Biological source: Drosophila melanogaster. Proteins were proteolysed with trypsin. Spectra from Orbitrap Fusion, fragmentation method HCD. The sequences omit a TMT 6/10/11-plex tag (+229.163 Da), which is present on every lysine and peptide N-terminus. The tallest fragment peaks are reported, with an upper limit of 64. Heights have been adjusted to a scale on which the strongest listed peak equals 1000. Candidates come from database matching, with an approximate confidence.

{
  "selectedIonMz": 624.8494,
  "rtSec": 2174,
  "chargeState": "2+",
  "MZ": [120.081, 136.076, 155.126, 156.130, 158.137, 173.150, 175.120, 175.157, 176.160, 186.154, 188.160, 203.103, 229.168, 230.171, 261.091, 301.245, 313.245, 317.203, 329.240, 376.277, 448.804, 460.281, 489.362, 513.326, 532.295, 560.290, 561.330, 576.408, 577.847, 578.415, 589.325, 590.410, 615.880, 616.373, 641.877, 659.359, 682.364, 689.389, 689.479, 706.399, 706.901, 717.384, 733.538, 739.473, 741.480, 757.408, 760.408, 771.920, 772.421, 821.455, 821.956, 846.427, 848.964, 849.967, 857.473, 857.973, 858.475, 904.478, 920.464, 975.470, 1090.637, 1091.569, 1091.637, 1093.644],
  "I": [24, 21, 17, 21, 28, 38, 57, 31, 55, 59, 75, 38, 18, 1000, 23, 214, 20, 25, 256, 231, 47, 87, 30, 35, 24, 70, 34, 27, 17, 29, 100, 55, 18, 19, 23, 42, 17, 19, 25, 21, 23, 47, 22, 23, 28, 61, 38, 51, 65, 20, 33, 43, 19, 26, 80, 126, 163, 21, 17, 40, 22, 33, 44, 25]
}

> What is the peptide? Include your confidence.
VQGENFVAR
Confidence: 95%

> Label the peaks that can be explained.
120.081 imm. F; 175.120 y1; 230.171 cleaved tag; 301.245 a1; 329.240 b1; 757.408 b5; 904.478 b6; 920.464 y8

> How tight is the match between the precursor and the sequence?
The m/z calculates to 624.8485, so the error is +1.4 ppm.